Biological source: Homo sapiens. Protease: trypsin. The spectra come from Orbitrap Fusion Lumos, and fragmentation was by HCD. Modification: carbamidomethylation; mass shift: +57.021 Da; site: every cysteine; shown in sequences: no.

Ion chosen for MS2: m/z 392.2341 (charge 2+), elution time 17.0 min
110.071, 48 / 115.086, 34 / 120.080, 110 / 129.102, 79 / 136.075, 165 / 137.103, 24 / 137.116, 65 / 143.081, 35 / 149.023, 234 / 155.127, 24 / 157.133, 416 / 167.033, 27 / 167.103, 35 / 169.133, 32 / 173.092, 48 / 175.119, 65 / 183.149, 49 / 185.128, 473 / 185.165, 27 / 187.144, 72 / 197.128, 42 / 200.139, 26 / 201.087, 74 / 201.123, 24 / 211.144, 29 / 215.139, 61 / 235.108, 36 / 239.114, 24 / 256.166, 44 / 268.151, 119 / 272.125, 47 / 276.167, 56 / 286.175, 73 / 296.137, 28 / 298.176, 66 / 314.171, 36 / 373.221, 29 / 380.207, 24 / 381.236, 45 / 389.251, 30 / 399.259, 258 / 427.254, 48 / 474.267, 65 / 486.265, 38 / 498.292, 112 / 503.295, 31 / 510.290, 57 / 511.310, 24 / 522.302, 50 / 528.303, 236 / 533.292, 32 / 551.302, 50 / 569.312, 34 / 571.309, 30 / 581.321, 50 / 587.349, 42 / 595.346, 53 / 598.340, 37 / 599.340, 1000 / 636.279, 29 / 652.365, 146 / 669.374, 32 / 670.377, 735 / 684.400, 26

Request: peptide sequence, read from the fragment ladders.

Since the precursor at m/z 392.2341 has charge 2+, its neutral mass is 782.454 Da.

y series from the C-terminal end, starting value H2O + H+ (19.018):
y? 286.175: +267.157 = a gap of unknown composition
y? 399.259: +113.084 = L/I
y? 528.303: +129.044 = E
y? 670.377: +142.074 = possibly A + A
MH+ minus the last y ion: 113.08 = L/I

b series, N-terminal end first, starting from the mass of a proton (1.007):
b2 185.128: +184.121 = possibly A + L/I (order not shown)
b3 256.166: +71.038 = A
b5 498.292: +242.126 = possibly E + L/I, or K + N (order not shown)
b6 599.340: +101.048 = T
The last b ion falls 166.11 short of MH+ minus water, which corresponds to R(+10.01)

Across the two ladders, b 185.128 to the complement of y 670.377: 71.04 = A

We match the spectrum to LAAEITR(+10), calculated mass 782.453 Da. Caveat: nothing in these steps tells L from I.

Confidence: 0.99
Identified fragments: 115.086 is AA-CO internal, 143.081 is AA internal, 157.133 is a2, 173.092 is AE-CO internal, 185.128 is b2, 187.144 is IT-CO internal, 197.128 is IT-H2O internal, 201.087 is AE internal, 215.139 is IT internal, 256.166 is b3, 272.125 is AAE internal, 286.175 is y2, 314.171 is AEI internal, 399.259 is y3, 498.292 is b5, 510.290 is y4-H2O, 528.303 is y4, 599.340 is b6, 652.365 is y6-H2O, 670.377 is y6